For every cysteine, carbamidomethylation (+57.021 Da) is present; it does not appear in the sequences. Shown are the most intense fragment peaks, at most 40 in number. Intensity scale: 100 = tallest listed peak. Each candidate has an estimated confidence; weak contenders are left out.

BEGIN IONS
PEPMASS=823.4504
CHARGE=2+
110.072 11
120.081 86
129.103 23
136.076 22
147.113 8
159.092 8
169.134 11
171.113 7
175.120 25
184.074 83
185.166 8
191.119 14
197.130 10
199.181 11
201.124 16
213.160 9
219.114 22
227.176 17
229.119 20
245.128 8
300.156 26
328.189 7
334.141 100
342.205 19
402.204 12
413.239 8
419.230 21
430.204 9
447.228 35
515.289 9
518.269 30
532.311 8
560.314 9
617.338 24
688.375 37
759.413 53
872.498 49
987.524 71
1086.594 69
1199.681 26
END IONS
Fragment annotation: 175.12 = y1, 518.27 = y5, 617.34 = y6, 688.38 = y7, 759.41 = y8, 872.50 = y9, 987.52 = y10, 1086.59 = y11, 219.11 = b2, 334.14 = b3, 447.23 = b4, 560.31 = b5, 1199.68 = b12, 245.13 = y2-NH3, 430.20 = y4-NH3, 191.12 = a2, 419.23 = a4, 532.31 = a5, 171.11 = internal AV, 185.17 = internal LV-CO, 199.18 = internal LL-CO, 201.12 = internal DL-CO, 213.16 = internal LV, 227.18 = internal LL, 229.12 = internal DL, 300.16 = internal ADL, 328.19 = internal LVD, 342.21 = internal DLL, 413.24 = internal ADLL, 120.08 = Imm-F
Potential peptides:
  FADLLVDLAAVANASR	confident, 99%
Modified residues: none
Theoretical neutral mass: 1644.8835 Da
Explained intensity: 81%
Cleavages seen: 12 of 15
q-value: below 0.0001
Observed mass: 1644.886 Da
Stretches of unproven order: F1-A2, N13-S15

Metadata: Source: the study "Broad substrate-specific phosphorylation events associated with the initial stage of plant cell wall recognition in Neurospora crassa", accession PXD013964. This sample is of Neurospora crassa origin. Sample details: strain: FGSC 2489; genotype: wild type; medium: Vogel's salts, pre-grown on 2% sucrose; treatment: D-xylose; dose: 2 mM; time: 2 minute. Proteins were subjected to digestion with trypsin. Mass spectrometer: Q Exactive.